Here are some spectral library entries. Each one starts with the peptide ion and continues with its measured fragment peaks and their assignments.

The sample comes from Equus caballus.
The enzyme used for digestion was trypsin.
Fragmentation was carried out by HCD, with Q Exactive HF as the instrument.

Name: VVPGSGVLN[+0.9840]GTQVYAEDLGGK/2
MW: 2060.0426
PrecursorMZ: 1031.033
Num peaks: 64
147.113 4 y(1)
150.286 2
155.082 5 internal PG
171.150 8 a(2)
199.145 3 b(2)
204.135 4 y(2)
242.115 8 internal PGS
244.130 2 y(3)-NH3
261.157 13 y(3)
281.126 2
299.136 11 internal PGSG
370.210 17
374.241 12 y(4)
380.196 3
398.205 27 internal PGSGV
483.295 9
489.269 8 y(5)
493.279 5
497.275 4 b(6)
511.290 18 internal PGSGVL
596.344 3 b(7)
602.354 2
608.306 3
610.363 2
618.309 7 y(6)
626.317 21
683.345 2
689.349 10 y(7)
709.429 2 b(8)
733.364 3 y(14)²⁺
852.413 15 y(8)
860.911 2
864.379 2
912.446 3
913.956 2
922.959 11 y(19)-H2O²⁺
931.964 100 y(19)²⁺
951.480 6 y(9)
979.400 2
981.502 2 y(20)²⁺
993.507 2
1011.513 7
1079.541 4 y(10)
1092.488 3
1174.575 3
1180.596 5 y(11)
1237.611 29 y(12)
1245.621 2
1334.624 3 y(13)-H2O
1335.623 3 y(13)-NH3
1352.640 52 y(13)
1374.658 2
1447.705 3 y(14)-H2O
1448.682 2
1465.724 32 y(14)
1489.689 7
1490.670 3
1564.797 3 y(15)
1621.807 5 y(16)
1622.832 2
1708.832 2 y(17)
1765.863 3 y(18)
1862.929 8 y(19)
1863.900 4
How sure: near certain

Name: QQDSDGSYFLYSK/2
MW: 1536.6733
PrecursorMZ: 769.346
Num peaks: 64
110.072 28
120.082 86 immonium F
128.082 11
129.067 37
129.103 60 y(1)-H2O
130.087 35 y(1)-NH3
136.076 64 immonium Y
143.118 10
146.093 29
147.114 64 y(1)
171.114 24
173.129 23
175.073 13 internal DS-CO
175.120 27
199.109 17
201.125 14
203.066 11 internal DS
207.113 12
212.104 23
215.139 11
216.136 18 y(2)-H2O
227.102 11
234.146 100 y(2)
235.108 12
239.116 17 b(2)-H2O
240.099 85 b(2)-NH3
246.181 14
257.124 12 b(2)
283.142 14
338.100 20
343.124 12
354.137 14 b(3)-H2O
355.126 45 b(3)-NH3
397.210 86 y(3)
442.158 14 b(4)-NH3
458.259 11
510.295 44 y(4)
556.201 17 b(5)-H2O
557.186 11 b(5)-NH3
657.362 37 y(5)
674.369 75
683.226 10
705.314 16 y(12)²⁺
751.336 16
751.838 16
760.341 85 precursor-H2O²⁺
788.412 47
820.429 25 y(6)
863.321 24 b(8)-H2O
907.447 12
916.441 17
951.474 42
964.484 62 y(8)
976.015 10
1010.383 32 b(9)-H2O
1065.520 49
1079.506 30 y(9)
1086.567 17
1123.469 28 b(10)-H2O
1130.524 11
1166.547 26 y(10)
1167.532 11
1178.602 14
1281.570 36 y(11)
How sure: near certain

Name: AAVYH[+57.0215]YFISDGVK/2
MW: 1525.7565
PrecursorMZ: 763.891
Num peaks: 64
110.072 22 immonium H
115.087 9 a(2)
116.071 16
120.081 13 immonium F
129.103 64 y(1)-H2O
130.087 58 y(1)-NH3
136.076 33 immonium Y
143.082 21 b(2)
143.118 13 internal AV-CO
147.113 100 y(1)
167.094 45
171.113 13 internal AV
173.129 21 internal IS-CO
175.120 15
197.129 18
201.125 16 internal IS
215.140 11
218.150 9
228.135 13
242.151 31 b(3)
243.134 27
246.182 11 y(2)
260.087 9 internal SDG
283.143 9
294.182 23
303.204 53 y(3)
356.218 10
358.154 21 internal YH[+57.0215]
358.211 10
391.202 14
408.226 25
418.231 9 y(4)
470.262 16
505.271 19
517.315 8
521.307 37
561.785 41 y(9)²⁺
571.301 28 a(5)
599.296 42 b(5)
617.335 13
618.350 20 y(6)
643.319 35 y(10)²⁺
692.851 14 y(11)²⁺
715.412 32
728.394 13
734.369 12
737.406 10
746.413 11
755.372 16 precursor-NH3²⁺
786.446 11
820.366 9
842.391 31
909.430 36 b(7)
928.482 58 y(8)
955.474 14
956.491 9
968.513 13
1022.517 28 b(8)
1122.563 35 y(9)
1224.573 22 b(10)
1281.600 34 b(11)
1285.629 20 y(10)
1286.607 9
1380.671 13 b(12)
How sure: very likely

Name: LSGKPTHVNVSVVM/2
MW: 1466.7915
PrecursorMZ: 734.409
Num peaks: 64
110.072 28 immonium H
120.081 12
129.103 32
130.087 7
136.076 7
147.114 16
150.059 20 y(1)
173.129 12 a(2)
175.120 19
186.125 24 internal GK
187.109 9 internal VS
199.145 7 internal VV
201.124 17 b(2)
214.120 7 internal VN
249.128 34 y(2)
253.168 7
273.157 6 internal SGK
278.155 9
283.142 8
286.177 6 internal VSV
322.189 26
382.210 5
395.204 6
467.761 35 b(9)²⁺
503.297 17
510.283 6
517.295 39 b(10)²⁺
543.293 8
544.802 7
549.280 6 internal PTHVN
551.806 100 b(11)-H2O²⁺
560.811 58 b(11)²⁺
587.352 8
592.830 6
596.352 15
601.341 46 b(12)-H2O²⁺
605.295 13
606.803 7
610.346 29 b(12)²⁺
648.352 10 internal PTHVNV
659.881 9 b(13)²⁺
717.308 6
721.402 7 b(7)
724.864 6
725.374 9
770.390 6
816.439 7
820.469 15 b(8)
821.454 5
834.451 7
918.492 9
933.516 7
934.512 9 b(9)
943.469 6
1033.581 10 b(10)
1072.522 5
1082.568 6 y(10)
1102.606 10 b(11)-H2O
1120.608 13 b(11)
1145.562 17
1191.690 5 a(12)
1197.569 6
1201.666 6 b(12)-H2O
1219.687 20 b(12)
How sure: near certain

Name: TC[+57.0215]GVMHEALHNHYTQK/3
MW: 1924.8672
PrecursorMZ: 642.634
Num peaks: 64
145.098 21
147.114 21 y(1)
171.077 10
218.061 13 internal C[+57.0215]G
227.049 24
228.099 31
234.092 24 a(2)
240.135 9
257.161 11 y(2)-H2O
258.145 15 y(2)-NH3
262.087 49 b(2)
267.110 9 internal HE
269.108 15 internal MH
275.172 11 y(2)
317.129 11 internal C[+57.0215]GV
319.109 35 b(3)
376.222 30 y(3)
390.183 18 a(4)
398.150 8 internal MHE
418.179 13 b(4)
425.198 7 internal GVMH
464.225 9 y(7)²⁺
539.283 23 y(4)
554.245 11
560.925 7
603.282 12
603.609 13
608.948 24 y(15)³⁺
616.281 8
624.950 7
625.279 14
631.298 9
636.633 9 precursor-H2O³⁺
637.300 22
676.341 22 y(5)
680.316 13
686.816 7
689.340 51 y(11)²⁺
695.818 8
700.356 14
737.343 7
738.357 11
746.345 11 y(12)-NH3²⁺
754.858 39 y(12)²⁺
759.852 9
760.344 7
790.387 25 y(6)
804.385 11 y(13)²⁺
823.894 13 y(14)-H2O²⁺
824.396 21 y(14)-NH3²⁺
832.906 100 y(14)²⁺
840.372 7
886.355 10 b(8)
904.409 7 y(15)-NH3²⁺
912.920 20 y(15)²⁺
927.449 29 y(7)
989.463 7
999.438 12 b(9)
1029.861 8
1040.539 14 y(8)
1111.578 19 y(9)
1112.562 9
1240.610 18 y(10)
1289.579 9
How sure: near certain